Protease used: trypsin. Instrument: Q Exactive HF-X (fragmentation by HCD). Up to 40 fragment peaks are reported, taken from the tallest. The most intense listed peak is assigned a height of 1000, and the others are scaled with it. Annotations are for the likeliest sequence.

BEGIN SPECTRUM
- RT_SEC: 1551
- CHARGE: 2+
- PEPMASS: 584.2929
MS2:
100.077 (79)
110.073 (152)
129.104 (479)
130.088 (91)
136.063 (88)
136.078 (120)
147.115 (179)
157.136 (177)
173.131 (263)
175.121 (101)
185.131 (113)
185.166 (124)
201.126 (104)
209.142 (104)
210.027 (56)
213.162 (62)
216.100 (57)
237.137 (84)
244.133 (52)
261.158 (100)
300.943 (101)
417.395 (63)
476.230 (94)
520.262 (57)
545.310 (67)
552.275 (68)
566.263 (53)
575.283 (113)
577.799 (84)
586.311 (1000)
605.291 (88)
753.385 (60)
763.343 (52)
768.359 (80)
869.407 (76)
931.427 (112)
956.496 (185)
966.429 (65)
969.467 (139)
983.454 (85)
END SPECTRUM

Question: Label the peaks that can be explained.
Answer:
ion	m/z
y1-H2O	129.104
y1-NH3	130.088
Y immonium	136.078
y1	147.115
a2	157.136
b2	185.131
y2-NH3	244.133
y2	261.158
precursor-H2O^2	575.283
y5	605.291
y6	768.359
y7	869.407
y8-NH3	966.429
y8	983.454

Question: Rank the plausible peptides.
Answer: LANTYTQDNK
Estimated confidence: firm

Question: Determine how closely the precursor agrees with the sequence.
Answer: The deviation from the calculated m/z of 584.2857 is +12.4 ppm.

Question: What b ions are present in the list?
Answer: b2.

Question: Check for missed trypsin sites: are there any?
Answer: It has none.

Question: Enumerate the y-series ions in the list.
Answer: y1, y2, y5, y6, y7 and y8.